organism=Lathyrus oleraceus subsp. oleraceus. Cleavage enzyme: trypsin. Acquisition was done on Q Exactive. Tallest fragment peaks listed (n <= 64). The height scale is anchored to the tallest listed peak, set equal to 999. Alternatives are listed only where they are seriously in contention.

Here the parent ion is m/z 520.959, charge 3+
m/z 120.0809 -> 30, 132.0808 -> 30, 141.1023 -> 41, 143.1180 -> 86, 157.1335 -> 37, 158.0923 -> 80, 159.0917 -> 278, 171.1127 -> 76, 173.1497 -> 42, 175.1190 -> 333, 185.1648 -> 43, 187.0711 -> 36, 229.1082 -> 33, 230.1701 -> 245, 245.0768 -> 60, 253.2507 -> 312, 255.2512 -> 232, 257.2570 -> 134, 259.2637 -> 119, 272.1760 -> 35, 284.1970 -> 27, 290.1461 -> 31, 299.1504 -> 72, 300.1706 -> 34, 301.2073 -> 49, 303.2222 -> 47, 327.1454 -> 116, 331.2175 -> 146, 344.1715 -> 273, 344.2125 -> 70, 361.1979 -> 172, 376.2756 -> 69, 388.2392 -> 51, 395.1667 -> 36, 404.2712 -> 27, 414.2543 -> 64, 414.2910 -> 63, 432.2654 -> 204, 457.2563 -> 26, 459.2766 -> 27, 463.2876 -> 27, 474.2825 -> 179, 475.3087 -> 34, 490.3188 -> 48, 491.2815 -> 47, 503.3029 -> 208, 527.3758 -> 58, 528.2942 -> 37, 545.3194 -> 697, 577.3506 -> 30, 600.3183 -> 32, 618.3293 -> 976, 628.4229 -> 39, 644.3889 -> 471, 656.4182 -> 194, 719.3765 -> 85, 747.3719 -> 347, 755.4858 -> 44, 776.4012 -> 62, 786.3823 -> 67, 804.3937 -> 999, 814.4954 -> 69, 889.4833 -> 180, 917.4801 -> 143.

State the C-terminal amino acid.
Residue: arginine (R).

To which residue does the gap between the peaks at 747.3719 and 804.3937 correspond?
The gap is 57.0218, which matches glycine (G), residue mass 57.0215.

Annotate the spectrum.
143.1180 [int. GL-28]; 158.0923 [y1-17]; 159.0917 [immonium W]; 171.1127 [int. GL]; 175.1190 [y1]; 187.0711 [int. AD]; 230.1701 [intact tag]; 245.0768 [int. DE]; 272.1760 [int. LW-28]; 284.1970 [int. LVA]; 300.1706 [int. LW]; 303.2222 [a1]; 331.2175 [b1]; 344.1715 [y2-17]; 361.1979 [y2]; 404.2712 [a2]; 414.2543 [b2-18]; 432.2654 [b2]; 457.2563 [y3-17]; 474.2825 [y3]; 475.3087 [a3]; 503.3029 [b3]; 528.2942 [y4-17]; 545.3194 [y4]; 600.3183 [b4-18]; 618.3293 [b4]; 644.3889 [y5]; 719.3765 [a5]; 747.3719 [b5]; 776.4012 [a6]; 786.3823 [b6-18]; 804.3937 [b6]; 814.4954 [y7]; 889.4833 [a7]; 917.4801 [b7]

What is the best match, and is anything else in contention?
[TMT6plex]-TTADEGLVALWR (high, 99%)
Looks chimeric with: [TMT6plex]-ALLEVVESGGK[TMT6plex] (3+, m/z 520.65): 376.2756 [y1]; 414.2910 [b2]; 490.3188 [y3]; 527.3758 [b3]; 577.3506 [y4]; 656.4182 [b4]; 755.4858 [b5]